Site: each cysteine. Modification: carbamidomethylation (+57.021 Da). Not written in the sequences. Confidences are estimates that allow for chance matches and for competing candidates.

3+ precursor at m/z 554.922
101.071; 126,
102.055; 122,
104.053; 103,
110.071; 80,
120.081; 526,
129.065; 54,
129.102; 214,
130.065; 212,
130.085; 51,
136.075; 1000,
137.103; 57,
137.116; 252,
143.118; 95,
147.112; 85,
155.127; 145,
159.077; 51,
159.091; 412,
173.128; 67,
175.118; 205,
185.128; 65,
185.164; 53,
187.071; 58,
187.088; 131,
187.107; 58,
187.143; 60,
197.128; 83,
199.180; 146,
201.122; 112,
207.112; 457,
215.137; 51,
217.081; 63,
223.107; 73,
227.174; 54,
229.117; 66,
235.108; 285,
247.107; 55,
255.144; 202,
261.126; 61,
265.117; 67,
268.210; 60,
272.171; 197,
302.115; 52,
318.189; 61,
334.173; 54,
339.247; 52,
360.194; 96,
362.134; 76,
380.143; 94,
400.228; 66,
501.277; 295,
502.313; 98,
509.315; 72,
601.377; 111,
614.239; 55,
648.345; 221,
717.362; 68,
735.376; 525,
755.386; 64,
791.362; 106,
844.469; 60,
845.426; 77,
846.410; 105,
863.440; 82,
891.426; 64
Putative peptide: YAYTDWQSFTQPR
Probability correct: 0.99
Modifications: none
Calculated monoisotopic mass: 1661.7474 Da
Matched intensity: 60%
Protein: Desmocollin-1 (DSC1, Q08554)
Order taken from the database: Y1-A2, Y3-D5
Fragment matches:
- Imm-Y, 136.08
- Imm-F, 120.08
- y6, 735.38
- a2, 207.11
- Imm-W, 159.09
- y4, 501.28
- b2, 235.11
- y5, 648.35
- y1, 175.12
- y2-NH3, 255.14
- y2, 272.17
- Imm-Q, 101.07
- y7-NH3, 846.41
- internal YTD, 380.14
- y7, 863.44
- y7-H2O, 845.43
- internal YTD-H2O, 362.13
- y6-H2O, 717.36
- internal YT, 265.12
- y3, 400.23
- internal TD, 217.08
- b5, 614.24
- internal YT-H2O, 247.11
- internal DW, 302.12

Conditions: In terms of species, the sample is from Homo sapiens. Experimental condition: material: breast tumour tissue (FFPE) spiked with super-SILAC mix. Enzyme used for proteolysis: trypsin. Fragmentation | HCD.